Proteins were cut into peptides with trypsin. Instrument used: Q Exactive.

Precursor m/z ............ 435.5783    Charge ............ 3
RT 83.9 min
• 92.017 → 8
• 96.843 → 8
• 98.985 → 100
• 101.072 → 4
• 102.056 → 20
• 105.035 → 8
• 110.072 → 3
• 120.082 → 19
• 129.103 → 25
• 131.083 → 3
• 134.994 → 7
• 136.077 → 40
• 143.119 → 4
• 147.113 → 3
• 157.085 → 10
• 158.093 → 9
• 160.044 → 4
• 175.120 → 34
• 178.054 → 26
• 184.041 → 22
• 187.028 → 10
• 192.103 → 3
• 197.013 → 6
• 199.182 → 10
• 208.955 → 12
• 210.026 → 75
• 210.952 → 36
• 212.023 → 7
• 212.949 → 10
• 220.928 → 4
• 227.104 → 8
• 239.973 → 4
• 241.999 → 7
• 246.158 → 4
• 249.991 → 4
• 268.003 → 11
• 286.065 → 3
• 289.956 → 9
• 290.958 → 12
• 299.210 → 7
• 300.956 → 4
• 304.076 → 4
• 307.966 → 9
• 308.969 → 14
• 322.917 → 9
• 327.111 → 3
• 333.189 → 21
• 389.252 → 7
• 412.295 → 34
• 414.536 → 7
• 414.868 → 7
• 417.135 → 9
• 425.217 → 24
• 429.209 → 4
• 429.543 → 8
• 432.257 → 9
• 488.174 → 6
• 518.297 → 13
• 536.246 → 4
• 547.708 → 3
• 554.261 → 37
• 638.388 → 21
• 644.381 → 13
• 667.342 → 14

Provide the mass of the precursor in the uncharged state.
1303.713 Da, obtained as 3 × (m/z − 1.00728).

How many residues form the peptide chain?
Peptide length = 11 residues.

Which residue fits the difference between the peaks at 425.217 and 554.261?
It works out to 129.044, which fits glutamate (E) (residue mass 129.043).

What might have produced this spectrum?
{"KAVLPEIESYR": "near certain"}

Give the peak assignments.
{"175.12": "y1", "425.22": "y3", "554.26": "y4", "667.34": "y5", "299.21": "b3", "412.30": "b4", "638.39": "b6", "158.09": "y1-NH3", "536.25": "y4-H2O", "102.06": "immonium E", "136.08": "immonium Y"}